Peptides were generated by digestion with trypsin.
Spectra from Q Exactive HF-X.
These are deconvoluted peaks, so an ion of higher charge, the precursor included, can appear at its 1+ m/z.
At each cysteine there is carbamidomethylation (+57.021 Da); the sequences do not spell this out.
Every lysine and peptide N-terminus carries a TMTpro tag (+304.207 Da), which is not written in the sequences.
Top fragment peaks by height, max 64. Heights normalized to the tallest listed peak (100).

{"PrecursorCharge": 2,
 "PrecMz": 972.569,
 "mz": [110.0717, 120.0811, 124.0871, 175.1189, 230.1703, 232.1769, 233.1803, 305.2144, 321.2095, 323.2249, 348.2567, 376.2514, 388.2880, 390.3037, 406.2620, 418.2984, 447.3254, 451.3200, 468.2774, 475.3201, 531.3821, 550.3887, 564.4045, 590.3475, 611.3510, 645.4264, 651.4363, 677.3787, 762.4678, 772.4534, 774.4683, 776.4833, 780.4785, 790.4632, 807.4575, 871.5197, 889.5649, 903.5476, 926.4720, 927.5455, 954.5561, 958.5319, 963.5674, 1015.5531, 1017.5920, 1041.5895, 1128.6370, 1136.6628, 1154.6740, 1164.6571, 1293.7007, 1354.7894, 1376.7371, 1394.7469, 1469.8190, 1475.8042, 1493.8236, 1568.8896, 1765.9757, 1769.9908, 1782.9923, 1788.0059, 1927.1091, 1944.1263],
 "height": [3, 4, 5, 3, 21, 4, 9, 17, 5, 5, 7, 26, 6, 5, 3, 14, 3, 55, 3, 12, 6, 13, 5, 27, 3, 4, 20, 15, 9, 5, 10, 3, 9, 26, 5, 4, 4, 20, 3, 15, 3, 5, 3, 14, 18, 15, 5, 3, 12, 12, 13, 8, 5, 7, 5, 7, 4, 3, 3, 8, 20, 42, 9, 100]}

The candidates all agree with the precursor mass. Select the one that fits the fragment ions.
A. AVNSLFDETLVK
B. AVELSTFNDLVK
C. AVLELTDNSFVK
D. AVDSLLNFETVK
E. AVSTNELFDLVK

Answer: D (AVDSLLNFETVK).

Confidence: 99%
Annotated peaks: 451.3200 -> y1, 550.3887 -> y2, 651.4363 -> y3, 780.4785 -> y4, 927.5455 -> y5, 1041.5895 -> y6, 1154.6740 -> y7, 1354.7894 -> y9, 1469.8190 -> y10, 1568.8896 -> y11, 376.2514 -> b1, 475.3201 -> b2, 590.3475 -> b3, 677.3787 -> b4, 790.4632 -> b5, 903.5476 -> b6, 1017.5920 -> b7, 1164.6571 -> b8, 1293.7007 -> b9, 1394.7469 -> b10, 1493.8236 -> b11, 762.4678 -> y4-18, 1136.6628 -> y7-18, 772.4534 -> b5-18, 1376.7371 -> b10-18, 1475.8042 -> b11-18, 348.2567 -> a1, 447.3254 -> a2, 963.5674 -> precursor-18^2+, 1944.1263 -> precursor, 120.0811 -> immonium F, 305.2144 -> tag ion